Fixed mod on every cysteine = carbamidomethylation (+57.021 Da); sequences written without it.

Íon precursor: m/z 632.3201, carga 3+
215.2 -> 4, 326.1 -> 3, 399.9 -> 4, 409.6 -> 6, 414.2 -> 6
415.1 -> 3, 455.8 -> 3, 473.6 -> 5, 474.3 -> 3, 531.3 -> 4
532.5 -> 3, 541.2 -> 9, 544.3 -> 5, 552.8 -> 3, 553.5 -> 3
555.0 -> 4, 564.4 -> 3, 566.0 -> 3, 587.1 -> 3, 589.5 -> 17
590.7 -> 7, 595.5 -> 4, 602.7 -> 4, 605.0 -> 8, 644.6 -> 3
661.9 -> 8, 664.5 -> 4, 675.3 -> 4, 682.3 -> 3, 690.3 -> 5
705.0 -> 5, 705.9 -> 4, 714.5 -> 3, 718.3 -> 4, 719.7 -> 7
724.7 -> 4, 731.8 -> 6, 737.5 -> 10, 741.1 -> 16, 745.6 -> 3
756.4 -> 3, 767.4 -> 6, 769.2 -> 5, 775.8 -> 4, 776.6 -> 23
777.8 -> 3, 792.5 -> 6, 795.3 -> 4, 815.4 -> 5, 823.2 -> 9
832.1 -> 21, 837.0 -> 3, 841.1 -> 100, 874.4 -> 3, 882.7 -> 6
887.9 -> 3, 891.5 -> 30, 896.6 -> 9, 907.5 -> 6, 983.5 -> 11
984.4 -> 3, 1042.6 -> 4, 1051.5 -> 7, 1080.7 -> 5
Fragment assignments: 544.3 = y4 | 792.5 = y6 +TF | 907.5 = y7 +D | 1051.5 = y9 +GS | 741.1 = y13 2+ | 776.6 = y14 2+ +A | 841.1 = y15 2+ +E | 891.5 = y16 2+ +T | 215.2 = b2 +IT | 745.6 = b7 | 832.1 = y15-H2O 2+
Proposed sequence: ITEATKTVGSDTFYSFK (99%)
Mass error: +1.3 ppm; Cleavages seen: 9 of 16; Source protein: Kininogen-1 (KNG1, P01042); Position in protein: 59-75; Measured neutral mass: 1893.938 Da

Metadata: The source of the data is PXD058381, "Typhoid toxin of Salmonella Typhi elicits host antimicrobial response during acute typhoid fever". Derived from Homo sapiens. Conditions of this sample: material: blood plasma, immunodepleted of 14 abundant proteins. Peptides were produced with trypsin as the protease. Spectra were acquired by CID fragmentation; the instrument was LTQ Orbitrap Elite. Fragments were measured at unit resolution, so match them within 0.5 m/z.